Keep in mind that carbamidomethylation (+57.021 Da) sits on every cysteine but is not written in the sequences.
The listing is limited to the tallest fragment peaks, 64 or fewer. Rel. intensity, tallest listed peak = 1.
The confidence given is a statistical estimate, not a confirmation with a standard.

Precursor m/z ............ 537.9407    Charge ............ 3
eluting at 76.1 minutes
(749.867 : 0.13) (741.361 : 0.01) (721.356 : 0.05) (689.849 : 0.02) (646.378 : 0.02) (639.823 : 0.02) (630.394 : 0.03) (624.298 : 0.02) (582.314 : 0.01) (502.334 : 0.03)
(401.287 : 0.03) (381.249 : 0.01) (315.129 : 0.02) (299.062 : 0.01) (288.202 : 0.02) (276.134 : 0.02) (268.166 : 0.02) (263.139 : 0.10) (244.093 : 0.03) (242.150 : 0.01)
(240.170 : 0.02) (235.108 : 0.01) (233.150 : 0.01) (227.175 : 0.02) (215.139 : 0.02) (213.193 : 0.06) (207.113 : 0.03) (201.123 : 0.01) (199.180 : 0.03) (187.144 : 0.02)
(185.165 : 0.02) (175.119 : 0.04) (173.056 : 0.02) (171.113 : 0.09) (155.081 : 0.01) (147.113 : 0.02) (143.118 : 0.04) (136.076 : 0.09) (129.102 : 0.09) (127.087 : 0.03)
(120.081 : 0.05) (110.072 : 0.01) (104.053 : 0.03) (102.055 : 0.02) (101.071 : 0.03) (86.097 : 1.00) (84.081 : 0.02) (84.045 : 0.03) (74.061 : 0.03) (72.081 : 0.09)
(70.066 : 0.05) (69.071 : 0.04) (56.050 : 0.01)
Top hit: IGYDRFDDQTLLR (confident)
PTMs: none
Monoisotopic mass: 1610.8053 Da
Bonds covered: 9 of 12
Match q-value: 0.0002
Species: Cryptococcus neoformans
Matched peaks: 175.119 y1, 288.202 y2, 401.287 y3, 502.334 y4, 630.394 y5, 582.314 y9^2, 639.823 y10^2, 721.356 y11^2, 749.867 y12^2, 171.113 b2, 143.118 a2, 187.144 int. TL-CO, 199.180 int. LL-CO, 215.139 int. TL, 227.175 int. LL, 244.093 int. DQ, 74.061 imm. T, 84.045 imm. Q-NH3, 86.097 imm. L/I, 101.071 imm. Q, 120.081 imm. F, 136.076 imm. Y

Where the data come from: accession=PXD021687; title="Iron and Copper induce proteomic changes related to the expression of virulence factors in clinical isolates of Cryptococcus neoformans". The sample was taken from Cryptococcus neoformans VNI. Sample details: strain: clinical isolate 2807 (VNI); material: cytoplasmic protein extract of yeast cells; medium: minimal medium. Cleavage enzyme: trypsin. The peptides were measured on Q Exactive HF.